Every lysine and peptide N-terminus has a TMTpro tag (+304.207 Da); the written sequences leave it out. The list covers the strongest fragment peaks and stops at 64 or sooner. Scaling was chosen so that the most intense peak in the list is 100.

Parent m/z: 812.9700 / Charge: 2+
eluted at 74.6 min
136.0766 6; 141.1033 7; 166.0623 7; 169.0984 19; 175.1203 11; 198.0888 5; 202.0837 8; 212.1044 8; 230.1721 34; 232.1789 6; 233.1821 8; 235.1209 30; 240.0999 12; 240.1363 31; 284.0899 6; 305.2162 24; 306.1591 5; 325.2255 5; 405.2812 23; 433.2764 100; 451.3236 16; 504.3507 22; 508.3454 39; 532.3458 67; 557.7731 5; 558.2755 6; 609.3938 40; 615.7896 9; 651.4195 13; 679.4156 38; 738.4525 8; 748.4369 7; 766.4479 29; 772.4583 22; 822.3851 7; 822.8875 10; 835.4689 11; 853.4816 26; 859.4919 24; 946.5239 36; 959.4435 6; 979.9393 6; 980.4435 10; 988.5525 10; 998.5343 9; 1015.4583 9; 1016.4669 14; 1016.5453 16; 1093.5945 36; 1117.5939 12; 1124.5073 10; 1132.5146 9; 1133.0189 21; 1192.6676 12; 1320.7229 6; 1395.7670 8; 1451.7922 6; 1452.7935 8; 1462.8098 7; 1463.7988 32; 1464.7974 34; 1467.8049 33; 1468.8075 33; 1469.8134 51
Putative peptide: QVFSSYTGK (0.99)
PTMs: only the fixed ones | Elemental formula: C62[13C]14H119N13[15N]4O21 | Theoretical neutral mass: 1623.9118 Da | Matched intensity: 54% | Source protein: Receptor-type tyrosine-protein phosphatase zeta (Ptprz1, B9EKR1) | Location: 295-303 | Taxon: Mus musculus | Order not shown by the fragments: none
Matched peaks:
m/z 136.0766: imm. Y
m/z 305.2162: cleaved tag
m/z 405.2812: a1
m/z 433.2764: b1
m/z 451.3236: y1
m/z 504.3507: a2
m/z 508.3454: y2
m/z 532.3458: b2
m/z 609.3938: y3
m/z 651.4195: a3
m/z 679.4156: b3
m/z 738.4525: a4
m/z 748.4369: b4-H2O
m/z 766.4479: b4
m/z 772.4583: y4
m/z 835.4689: b5-H2O
m/z 853.4816: b5
m/z 859.4919: y5
m/z 946.5239: y6
m/z 988.5525: a6
m/z 998.5343: b6-H2O
m/z 1016.5453: b6
m/z 1093.5945: y7
m/z 1117.5939: b7
m/z 1192.6676: y8

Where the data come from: The biological source of the sample is Mus musculus. Experimental condition: run type: fraction series; material: neocortex; fraction: basic pH fraction 20. Proteolysis was carried out with trypsin. Setup: Orbitrap Exploris 480, HCD.